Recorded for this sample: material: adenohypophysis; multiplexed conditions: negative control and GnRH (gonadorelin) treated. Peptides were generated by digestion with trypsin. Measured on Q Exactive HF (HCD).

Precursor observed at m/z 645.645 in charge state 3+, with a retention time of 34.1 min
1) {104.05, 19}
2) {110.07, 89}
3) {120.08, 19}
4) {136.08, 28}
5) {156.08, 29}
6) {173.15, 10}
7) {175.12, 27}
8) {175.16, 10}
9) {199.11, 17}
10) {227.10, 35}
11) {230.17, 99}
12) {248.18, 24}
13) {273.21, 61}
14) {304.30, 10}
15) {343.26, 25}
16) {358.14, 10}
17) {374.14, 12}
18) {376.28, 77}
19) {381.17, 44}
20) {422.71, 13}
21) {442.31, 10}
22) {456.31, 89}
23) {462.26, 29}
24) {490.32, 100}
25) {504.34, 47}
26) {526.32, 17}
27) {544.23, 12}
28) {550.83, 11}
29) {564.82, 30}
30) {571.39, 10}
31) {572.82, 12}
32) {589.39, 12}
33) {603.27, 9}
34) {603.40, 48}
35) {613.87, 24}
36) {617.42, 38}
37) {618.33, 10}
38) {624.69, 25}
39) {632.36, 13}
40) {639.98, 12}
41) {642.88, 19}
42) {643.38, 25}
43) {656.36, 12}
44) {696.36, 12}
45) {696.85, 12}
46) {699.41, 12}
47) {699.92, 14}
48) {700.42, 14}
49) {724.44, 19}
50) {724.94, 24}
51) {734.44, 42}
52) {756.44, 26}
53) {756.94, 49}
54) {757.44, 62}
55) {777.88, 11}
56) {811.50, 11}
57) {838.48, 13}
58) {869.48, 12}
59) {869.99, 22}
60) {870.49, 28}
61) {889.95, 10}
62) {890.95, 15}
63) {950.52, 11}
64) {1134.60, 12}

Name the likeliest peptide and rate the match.
(tmt)-C(triox)YSC(cam)GEFGHIQK(tmt)
P(correct): 90%

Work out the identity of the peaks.
whole tag 230.17, imm(H) 110.07, y(1) 376.28, y(2) 504.34, b(1) 381.17, y(3) 617.42, imm(Y) 136.08, imm(F) 120.08, b(2) 544.23, y(8)^2 572.82, y(10)^2 M+1 696.85, y(10)^2 696.36, y(5) 811.50, y(11)^2 777.88, a(3) 603.27

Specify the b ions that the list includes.
b1 and b2.

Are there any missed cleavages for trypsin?
None were missed.